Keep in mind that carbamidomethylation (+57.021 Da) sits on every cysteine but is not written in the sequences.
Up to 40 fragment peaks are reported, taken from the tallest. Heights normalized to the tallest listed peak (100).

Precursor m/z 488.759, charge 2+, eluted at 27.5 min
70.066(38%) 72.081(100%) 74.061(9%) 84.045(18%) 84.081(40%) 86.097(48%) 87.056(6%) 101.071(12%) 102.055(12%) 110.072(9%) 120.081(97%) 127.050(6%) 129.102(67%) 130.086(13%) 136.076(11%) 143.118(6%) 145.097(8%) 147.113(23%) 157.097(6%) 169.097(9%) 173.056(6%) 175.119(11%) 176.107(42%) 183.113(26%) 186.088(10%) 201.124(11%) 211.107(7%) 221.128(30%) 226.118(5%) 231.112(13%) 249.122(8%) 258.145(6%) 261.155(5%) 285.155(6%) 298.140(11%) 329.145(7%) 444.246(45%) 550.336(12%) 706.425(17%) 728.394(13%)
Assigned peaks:
y(1) +K 147.113
y(4) +PAE 444.246
y(7) +ANV 728.394
b(2) +FT 249.122
y(1)-H2O 129.102
y(1)-NH3 130.086
y(2)-H2O 258.145
b(2)-H2O 231.112
a(2) 221.128
internal PA 169.097
internal AN 186.088
internal ANV 285.155
internal PAE 298.140
imm P 70.066
imm V 72.081
imm T 74.061
imm E-H2O 84.045
imm K-NH3 84.081
imm N 87.056
imm E 102.055
imm F 120.081
Interpretation: FTANVPAEK [0.90]
Formula: C44H69N11O14; Monoisotopic mass: 975.5025 Da; Share of listed intensity explained: 69%; Bonds covered: 3 of 8; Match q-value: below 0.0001; Source protein: Chloroplast light harvesting protein (PANT1444_LOCUS19398, A0A7S0I1R4); Organism: Phaeocystis antarctica; Measured neutral mass: 975.503 Da; Stretches of unproven order: F1-T2, A3-V5, P6-E8

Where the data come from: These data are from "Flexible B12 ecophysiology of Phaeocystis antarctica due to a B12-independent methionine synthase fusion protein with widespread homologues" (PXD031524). Biological source: Phaeocystis antarctica. Digest: trypsin. Recorded on Q Exactive.